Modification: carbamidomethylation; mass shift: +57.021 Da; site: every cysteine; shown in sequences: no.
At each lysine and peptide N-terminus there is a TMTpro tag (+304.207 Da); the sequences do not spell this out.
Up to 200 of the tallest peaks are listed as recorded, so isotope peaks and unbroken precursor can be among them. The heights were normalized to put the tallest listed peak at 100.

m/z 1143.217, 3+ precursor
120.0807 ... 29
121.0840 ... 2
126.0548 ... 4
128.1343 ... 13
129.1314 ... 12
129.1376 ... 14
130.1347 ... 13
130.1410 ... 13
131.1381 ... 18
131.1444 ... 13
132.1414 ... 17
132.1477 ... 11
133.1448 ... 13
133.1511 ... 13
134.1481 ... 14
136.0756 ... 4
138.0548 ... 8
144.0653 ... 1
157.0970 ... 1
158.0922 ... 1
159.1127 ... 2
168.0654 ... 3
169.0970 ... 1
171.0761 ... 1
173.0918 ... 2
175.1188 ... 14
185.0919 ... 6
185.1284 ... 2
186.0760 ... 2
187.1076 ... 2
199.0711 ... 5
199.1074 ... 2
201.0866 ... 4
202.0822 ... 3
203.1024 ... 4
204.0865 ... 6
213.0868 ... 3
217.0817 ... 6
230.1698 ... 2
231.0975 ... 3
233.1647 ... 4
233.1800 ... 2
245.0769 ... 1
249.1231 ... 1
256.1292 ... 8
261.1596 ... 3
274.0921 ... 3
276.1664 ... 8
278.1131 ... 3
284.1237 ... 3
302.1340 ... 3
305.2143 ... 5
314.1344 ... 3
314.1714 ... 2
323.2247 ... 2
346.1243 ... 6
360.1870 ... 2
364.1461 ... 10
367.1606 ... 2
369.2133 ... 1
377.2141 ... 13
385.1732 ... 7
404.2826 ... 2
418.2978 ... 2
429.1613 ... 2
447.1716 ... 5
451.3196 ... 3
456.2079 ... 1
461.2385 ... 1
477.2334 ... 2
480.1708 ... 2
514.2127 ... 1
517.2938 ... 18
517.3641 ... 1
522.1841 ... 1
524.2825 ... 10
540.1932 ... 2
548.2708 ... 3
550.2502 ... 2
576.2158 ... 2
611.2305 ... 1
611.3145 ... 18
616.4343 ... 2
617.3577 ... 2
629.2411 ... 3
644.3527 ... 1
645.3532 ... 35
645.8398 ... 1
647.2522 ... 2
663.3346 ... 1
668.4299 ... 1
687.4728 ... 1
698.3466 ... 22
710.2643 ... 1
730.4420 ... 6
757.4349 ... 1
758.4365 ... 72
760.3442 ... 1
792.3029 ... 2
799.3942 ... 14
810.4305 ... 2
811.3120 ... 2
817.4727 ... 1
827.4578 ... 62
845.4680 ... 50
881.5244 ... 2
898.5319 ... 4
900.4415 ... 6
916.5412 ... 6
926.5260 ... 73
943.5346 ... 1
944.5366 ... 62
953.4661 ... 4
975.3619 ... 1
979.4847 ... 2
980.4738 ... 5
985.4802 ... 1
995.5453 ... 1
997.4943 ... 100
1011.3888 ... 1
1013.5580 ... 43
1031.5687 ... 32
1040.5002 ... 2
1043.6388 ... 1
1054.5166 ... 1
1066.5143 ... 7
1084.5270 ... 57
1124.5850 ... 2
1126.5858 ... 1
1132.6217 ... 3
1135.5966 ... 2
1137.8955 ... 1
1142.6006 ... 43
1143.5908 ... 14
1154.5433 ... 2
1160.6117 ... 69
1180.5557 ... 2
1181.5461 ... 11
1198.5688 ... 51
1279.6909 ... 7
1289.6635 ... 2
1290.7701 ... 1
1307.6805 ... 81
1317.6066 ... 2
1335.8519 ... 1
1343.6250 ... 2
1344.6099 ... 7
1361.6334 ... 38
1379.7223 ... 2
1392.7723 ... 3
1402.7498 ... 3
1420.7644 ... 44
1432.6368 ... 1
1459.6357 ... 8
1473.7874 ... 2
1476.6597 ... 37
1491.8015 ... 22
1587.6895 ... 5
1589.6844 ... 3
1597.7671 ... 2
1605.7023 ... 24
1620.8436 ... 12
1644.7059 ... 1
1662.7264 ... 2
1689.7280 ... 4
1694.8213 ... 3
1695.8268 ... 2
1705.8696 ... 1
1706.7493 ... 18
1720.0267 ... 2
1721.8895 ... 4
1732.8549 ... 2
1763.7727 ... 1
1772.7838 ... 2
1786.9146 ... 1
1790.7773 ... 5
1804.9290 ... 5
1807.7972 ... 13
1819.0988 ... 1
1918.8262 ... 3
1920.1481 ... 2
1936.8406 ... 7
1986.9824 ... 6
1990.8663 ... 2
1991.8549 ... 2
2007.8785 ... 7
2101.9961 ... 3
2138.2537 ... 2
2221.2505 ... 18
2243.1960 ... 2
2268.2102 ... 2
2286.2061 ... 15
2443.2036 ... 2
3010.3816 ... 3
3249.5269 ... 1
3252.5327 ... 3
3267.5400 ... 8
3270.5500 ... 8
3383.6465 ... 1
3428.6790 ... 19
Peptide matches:
  PDQISVSEFIAETTEDYNSPTTSSFTTR - 0.98
Modified residues: only the fixed ones
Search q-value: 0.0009
Observed mass: 3426.629 Da
Peptide ends: one end was not made by the enzyme
Fragment annotation:
120.0807: Imm-F
121.0840: Imm-F M+1
128.1343: reporter ion
129.1314: reporter ion
129.1376: reporter ion
130.1347: reporter ion
130.1410: reporter ion
131.1381: reporter ion
131.1444: reporter ion
132.1414: reporter ion
132.1477: reporter ion
133.1448: reporter ion
133.1511: reporter ion
134.1481: reporter ion
136.0756: Imm-Y
157.0970: internal SP-CO
158.0922: y1-NH3
159.1127: internal SV-CO
169.0970: internal SV-H2O
173.0918: internal AE-CO
175.1188: y1
185.0919: internal SP
185.1284: internal IA
187.1076: internal SV
199.0711: internal SE-H2O
199.1074: internal PT
201.0866: internal AE
202.0822: internal NS
203.1024: internal TT
213.0868: internal ET-H2O
217.0817: internal SE
231.0975: internal ET
233.1647: internal FI-CO
245.0769: internal ED
249.1231: internal FT
261.1596: internal FI
276.1664: y2
278.1131: internal YN
284.1237: internal AET-H2O
302.1340: internal AET
305.2143: whole tag
314.1714: internal IAE
346.1243: internal TED
360.1870: y3-NH3
377.2141: y3
447.1716: internal TTED
461.2385: internal EFIA
477.2334: internal SEFI
480.1708: internal DYNS
517.2938: b2
522.1841: internal EDYN
524.2825: y4
611.3145: y5
617.3577: a3
645.3532: b3
698.3466: y6
730.4420: a4
758.4365: b4
799.3942: y7
817.4727: a5
827.4578: b5-H2O
845.4680: b5
900.4415: y8
916.5412: a6
926.5260: b6-H2O
944.5366: b6
979.4847: y9-H2O
980.4738: y9-NH3
997.4943: y9
1013.5580: b7-H2O
1031.5687: b7
1066.5143: y10-H2O
1084.5270: y10
1132.6217: a8
1160.6117: b8
1180.5557: y11-H2O
1181.5461: y11-NH3
1198.5688: y11
1279.6909: a9
1289.6635: b9-H2O
1307.6805: b9
1343.6250: y12-H2O
1344.6099: y12-NH3
1361.6334: y12
1392.7723: a10
1402.7498: b10-H2O
1420.7644: b10
1459.6357: y13-NH3
1473.7874: b11-H2O
1476.6597: y13
1491.8015: b11
1587.6895: y14-H2O
1605.7023: y14
1620.8436: b12
1689.7280: y15-NH3
1706.7493: y15
1721.8895: b13
1790.7773: y16-NH3
1804.9290: b14-H2O
1807.7972: y16
1918.8262: y17-H2O
1936.8406: y17
1990.8663: y18-NH3
1991.8549: y18-NH3 M+1
2007.8785: y18

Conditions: Species sampled: Rattus norvegicus. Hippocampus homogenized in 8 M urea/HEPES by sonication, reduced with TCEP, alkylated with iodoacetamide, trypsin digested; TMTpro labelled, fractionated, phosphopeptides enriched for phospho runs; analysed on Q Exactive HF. Sample conditions: material: hippocampus; time: aged (70 weeks old at start); tmt mix: ethanol gavage and water gavage rats; fraction: 16. Digestion of the proteins employed trypsin. MS/MS acquired on Q Exactive HF.